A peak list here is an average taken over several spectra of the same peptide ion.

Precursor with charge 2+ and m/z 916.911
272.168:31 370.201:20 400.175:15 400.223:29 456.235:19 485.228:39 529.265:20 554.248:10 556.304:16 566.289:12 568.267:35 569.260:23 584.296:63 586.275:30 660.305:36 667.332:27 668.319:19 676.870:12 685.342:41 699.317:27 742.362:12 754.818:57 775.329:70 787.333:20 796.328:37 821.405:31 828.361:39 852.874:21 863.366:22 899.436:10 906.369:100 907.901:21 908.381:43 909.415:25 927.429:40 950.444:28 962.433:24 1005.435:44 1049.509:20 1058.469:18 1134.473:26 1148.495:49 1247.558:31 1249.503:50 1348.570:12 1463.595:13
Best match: GAIQDVDEVMDMEQPR, probability 99%
Mods: none
Elemental formula: C74H121N21O29S2
Calculated monoisotopic mass: 1831.8080 Da
Explained intensity: 64%
Explained peaks:
  272.168 y2
  400.223 y3
  529.265 y4
  660.305 y5
  775.329 y6
  906.369 y7
  1005.435 y8
  1134.473 y9
  1249.503 y10
  1348.570 y11
  1463.595 y12
  796.328 y13^2+
  852.874 y14^2+
  370.201 b4
  485.228 b5
  584.296 b6
  699.317 b7
  828.361 b8
  927.429 b9
  1058.469 b10
  566.289 b6-H2O
  909.415 b9-H2O
  556.304 a6
  899.436 a9
  907.901 precursor-H2O^2+
  908.381 precursor-NH3^2+
  456.235 internal IQDV

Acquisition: The sample was obtained from Zea mays. Which fragmentation method? CID.